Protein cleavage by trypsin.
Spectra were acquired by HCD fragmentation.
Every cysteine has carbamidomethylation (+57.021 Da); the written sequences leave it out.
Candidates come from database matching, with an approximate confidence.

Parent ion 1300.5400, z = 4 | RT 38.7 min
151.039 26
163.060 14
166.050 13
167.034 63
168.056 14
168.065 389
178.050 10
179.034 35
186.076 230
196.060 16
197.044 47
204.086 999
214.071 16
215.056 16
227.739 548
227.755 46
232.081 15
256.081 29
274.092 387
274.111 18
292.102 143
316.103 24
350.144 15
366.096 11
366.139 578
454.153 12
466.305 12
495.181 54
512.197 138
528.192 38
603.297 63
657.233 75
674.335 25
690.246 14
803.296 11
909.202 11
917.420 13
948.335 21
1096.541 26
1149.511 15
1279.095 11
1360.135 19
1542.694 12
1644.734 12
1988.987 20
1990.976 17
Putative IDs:
1. AVISLLN[Glycan:HexNAc6Hex6Fuc1NeuAc3]ETMNEAPEETK - 0.90
Modified residues: an N-glycan of composition HexNAc6Hex6Fuc1NeuAc3 on N7; Formula: C207H340N30O120S; Monoisotopic mass: 5198.1146 Da; Precursor mass error: +3.1 ppm; Explained intensity: 74%; Bond coverage: 4 of 17; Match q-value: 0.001
Assignments: {"y5": 603.297, "y6": 674.335, "y8": 917.420, "y10": 1149.511, "b5-H2O": 466.305, "oxonium HexNAc-2H2O": 168.065, "oxonium HexNAc-H2O": 186.076, "oxonium HexNAc": 204.086, "oxonium NeuAc-H2O": 274.092, "oxonium NeuAc": 292.102, "oxonium HexHexNAc": 366.139, "oxonium HexHexNAcFuc": 512.197, "oxonium Hex2HexNAc": 528.192, "oxonium HexHexNAcNeuAc": 657.233, "Y1++": 1096.541, "Y3++": 1279.095, "Y4++": 1360.135, "Y0": 1988.987}